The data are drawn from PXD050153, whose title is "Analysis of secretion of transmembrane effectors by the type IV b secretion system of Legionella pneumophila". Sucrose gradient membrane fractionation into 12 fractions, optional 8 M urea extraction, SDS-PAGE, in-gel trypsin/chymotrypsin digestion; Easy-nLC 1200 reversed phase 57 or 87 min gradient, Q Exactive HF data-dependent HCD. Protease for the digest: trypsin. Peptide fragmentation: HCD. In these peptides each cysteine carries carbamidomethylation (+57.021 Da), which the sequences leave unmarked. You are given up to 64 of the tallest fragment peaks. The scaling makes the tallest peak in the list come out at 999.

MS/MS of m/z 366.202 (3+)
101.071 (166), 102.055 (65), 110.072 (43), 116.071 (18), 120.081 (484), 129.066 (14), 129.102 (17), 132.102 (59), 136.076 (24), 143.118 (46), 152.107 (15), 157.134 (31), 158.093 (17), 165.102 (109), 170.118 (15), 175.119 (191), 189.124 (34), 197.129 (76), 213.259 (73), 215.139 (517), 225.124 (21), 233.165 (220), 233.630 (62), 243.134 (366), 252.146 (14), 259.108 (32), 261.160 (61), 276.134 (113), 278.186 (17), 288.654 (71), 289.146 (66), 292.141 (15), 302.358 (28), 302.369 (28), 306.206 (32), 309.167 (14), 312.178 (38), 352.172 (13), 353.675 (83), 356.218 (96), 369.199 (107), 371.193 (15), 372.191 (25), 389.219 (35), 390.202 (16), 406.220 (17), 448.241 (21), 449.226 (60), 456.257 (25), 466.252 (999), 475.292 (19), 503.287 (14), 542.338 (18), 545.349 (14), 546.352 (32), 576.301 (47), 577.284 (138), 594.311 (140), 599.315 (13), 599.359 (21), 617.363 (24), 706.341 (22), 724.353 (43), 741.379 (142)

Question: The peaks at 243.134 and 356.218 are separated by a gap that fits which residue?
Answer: It works out to 113.084, which fits leucine or isoleucine (L/I) (residue mass 113.084).

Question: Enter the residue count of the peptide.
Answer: Peptide length = 9 residues.

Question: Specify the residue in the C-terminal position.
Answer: Arginine, symbol R.

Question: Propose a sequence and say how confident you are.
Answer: {"LELFQPGHR": "very strong"}

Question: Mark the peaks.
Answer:
y4 466.252
a2 215.139
imm. F 120.081
b2 243.134
int. LF-CO 233.165
y1 175.119
imm. Q 101.071
y6 741.379
y5 594.311
y5-NH3 577.284
int. FQ 276.134
y3 369.199
b3 356.218
y5-NH3^2 289.146
imm. E 102.055
y4^2 233.630
int. LF 261.160
y4-NH3 449.226
y6-NH3 724.353
imm. H 110.072
y2 312.178
int. LFQ 389.219
int. ELF-H2O 372.191
y4-H2O 448.241
b2-H2O 225.124
a4 475.292
y1-NH3 158.093
int. ELF 390.202
y6^2 371.193
int. PGH 292.141
b4 503.287
y3-NH3 352.172

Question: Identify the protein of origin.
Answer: Cytochrome c oxidase subunit 1 (cyoB, A0A129DX36), residues 63 to 71 (other genes whose proteins hold it: 2).

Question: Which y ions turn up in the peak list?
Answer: y1, y2, y3, y4, y5 and y6.